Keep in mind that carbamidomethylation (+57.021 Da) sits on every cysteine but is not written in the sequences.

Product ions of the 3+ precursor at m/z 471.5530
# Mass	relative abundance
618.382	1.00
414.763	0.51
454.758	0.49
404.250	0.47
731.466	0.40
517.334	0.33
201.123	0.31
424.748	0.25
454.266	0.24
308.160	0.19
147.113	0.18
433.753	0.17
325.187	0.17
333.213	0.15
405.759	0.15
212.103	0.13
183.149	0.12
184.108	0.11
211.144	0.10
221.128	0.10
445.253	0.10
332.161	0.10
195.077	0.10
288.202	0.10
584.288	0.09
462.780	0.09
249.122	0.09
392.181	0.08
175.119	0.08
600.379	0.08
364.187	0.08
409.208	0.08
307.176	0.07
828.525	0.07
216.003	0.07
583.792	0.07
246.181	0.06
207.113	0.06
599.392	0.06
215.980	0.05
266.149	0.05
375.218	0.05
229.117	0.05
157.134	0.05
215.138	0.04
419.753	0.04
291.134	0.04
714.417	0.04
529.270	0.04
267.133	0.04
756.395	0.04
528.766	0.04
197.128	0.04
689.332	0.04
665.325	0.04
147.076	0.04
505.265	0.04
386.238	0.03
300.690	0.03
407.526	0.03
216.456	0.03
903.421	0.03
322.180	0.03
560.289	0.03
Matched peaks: 175.119 = y1 +R; 560.289 = y4 +THF; 689.332 = y5 +E; 903.421 = y7 +DV; 147.076 = a2
Call: SSSFTDVETHFR
Confidence: fairly confident, 90%
Not ruled out: -
PTMs: none
Elemental formula: C61H89N17O22
Calculated monoisotopic mass: 1411.6368 Da
Precursor error: +0.3 ppm
Intensity explained: 3%
Backbone bonds with an ion: 4 of 11
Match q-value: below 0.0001
Species: Bos taurus
Observed mass: 1411.637 Da
Residues whose order the peaks leave open: S1-T5, D6-V7, T9-F11
Probably mixed in: NPLTLASVK, charge 2, m/z 471.78; its peaks: 147.113 = y1; 212.103 = b2; 246.181 = y2; 325.187 = b3; 333.213 = y3; 404.250 = y4; 517.334 = y5; 618.382 = y6; 731.466 = y7

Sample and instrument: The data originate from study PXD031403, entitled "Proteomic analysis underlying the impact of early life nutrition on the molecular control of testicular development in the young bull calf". Derived from Bos taurus. Sample conditions: material: testes parenchyma. Proteins were cut into peptides with trypsin. Fragmentation: HCD; instrument: Q Exactive.